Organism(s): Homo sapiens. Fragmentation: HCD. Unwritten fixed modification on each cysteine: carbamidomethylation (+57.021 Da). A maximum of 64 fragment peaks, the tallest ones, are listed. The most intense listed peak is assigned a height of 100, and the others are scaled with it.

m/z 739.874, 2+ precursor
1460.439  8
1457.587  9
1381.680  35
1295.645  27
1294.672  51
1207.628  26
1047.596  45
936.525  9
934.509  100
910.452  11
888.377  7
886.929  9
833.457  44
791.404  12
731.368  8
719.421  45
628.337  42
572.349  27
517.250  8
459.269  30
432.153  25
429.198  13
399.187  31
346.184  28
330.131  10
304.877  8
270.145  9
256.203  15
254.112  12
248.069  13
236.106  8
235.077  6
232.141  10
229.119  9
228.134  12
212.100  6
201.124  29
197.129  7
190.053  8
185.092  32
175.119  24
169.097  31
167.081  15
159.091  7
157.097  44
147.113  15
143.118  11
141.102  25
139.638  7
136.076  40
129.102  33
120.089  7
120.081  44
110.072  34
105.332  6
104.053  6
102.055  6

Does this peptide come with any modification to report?
No, none to report.

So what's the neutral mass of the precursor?
Applying (m/z − 1.00728) × 2 yields 1477.733 Da.

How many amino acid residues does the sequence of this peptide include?
13 residues.

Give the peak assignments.
Imm-F: 120.081
a2: 157.097
b2-H2O: 167.081
y1: 175.119
b2: 185.092
internal LN: 228.134
y2: 232.141
internal SC: 248.069
b3-H2O: 254.112
y3: 346.184
b4: 432.153
y4: 459.269
y5: 572.349
y6: 719.421
p-NH3++: 731.368
y7: 833.457
y8: 934.509
y9: 1047.596
y10: 1207.628
y12: 1381.680

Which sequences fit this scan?
PSSCLTNFLLNGR
Posterior probability: 0.99